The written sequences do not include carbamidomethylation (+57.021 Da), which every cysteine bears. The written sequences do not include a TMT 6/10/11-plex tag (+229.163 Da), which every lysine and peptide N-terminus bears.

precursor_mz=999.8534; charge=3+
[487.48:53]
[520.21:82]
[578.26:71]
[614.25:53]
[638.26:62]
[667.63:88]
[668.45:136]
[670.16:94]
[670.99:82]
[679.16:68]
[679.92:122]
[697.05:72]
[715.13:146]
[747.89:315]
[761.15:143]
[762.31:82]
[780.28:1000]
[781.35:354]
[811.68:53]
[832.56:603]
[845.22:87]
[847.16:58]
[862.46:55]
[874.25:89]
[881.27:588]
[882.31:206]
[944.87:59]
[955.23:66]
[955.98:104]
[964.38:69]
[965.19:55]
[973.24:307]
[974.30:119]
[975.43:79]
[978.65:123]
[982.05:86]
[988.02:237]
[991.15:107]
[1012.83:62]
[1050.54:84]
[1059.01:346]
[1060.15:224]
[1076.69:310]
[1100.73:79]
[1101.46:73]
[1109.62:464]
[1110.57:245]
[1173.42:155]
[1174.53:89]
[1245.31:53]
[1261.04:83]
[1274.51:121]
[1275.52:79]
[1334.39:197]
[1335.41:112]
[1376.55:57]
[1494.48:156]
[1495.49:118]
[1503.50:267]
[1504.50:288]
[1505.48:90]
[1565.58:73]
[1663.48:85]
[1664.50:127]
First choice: GGCASVIVSLTTQCPQDLTPYSGK
Certainty: 99%
Modifications: only the fixed ones | Theoretical neutral mass: 2996.5353 Da | Intensity explained: 67% | Bond coverage: 12 of 23 | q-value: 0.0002 | Source protein: Proteasome adapter and scaffold protein ECM29 (Ecpas, Q6PDI5) | Location: 1372-1395 | Residues whose order the peaks leave open: G1-V6, S9-L10, P15-Q16, D17-L18, P20-Y21, S22-K24
Annotated peaks: 520.21 is y3; 780.28 is y5; 881.27 is y6; 1334.39 is y10; 667.63 is y10^2+; 1494.48 is y11; 747.89 is y11^2+; 811.68 is y12^2+; 862.46 is y13^2+; 1012.83 is y16^2+; 761.15 is b6; 874.25 is b7; 973.24 is b8; 1173.42 is b10; 1274.51 is b11; 1503.50 is b13; 1663.48 is b14; 832.56 is b14^2+; 944.87 is b16^2+; 1059.01 is b18^2+; 955.23 is b8-H2O; 679.16 is b12-H2O^2+; 1109.62 is b19^2+ or y8; 762.31 is b6 iso1; 781.35 is y5 iso1; 882.31 is y6 iso1; 974.30 is b8 iso1; 1174.53 is b10 iso1; 1275.52 is b11 iso1; 1335.41 is y10 iso1; 1495.49 is y11 iso1; 1504.50 is b13 iso1

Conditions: Sample species: Mus musculus. The proteins underwent trypsin digestion. The spectra were recorded with CID fragmentation. Low-resolution MS/MS; allow 0.5 m/z on fragment masses.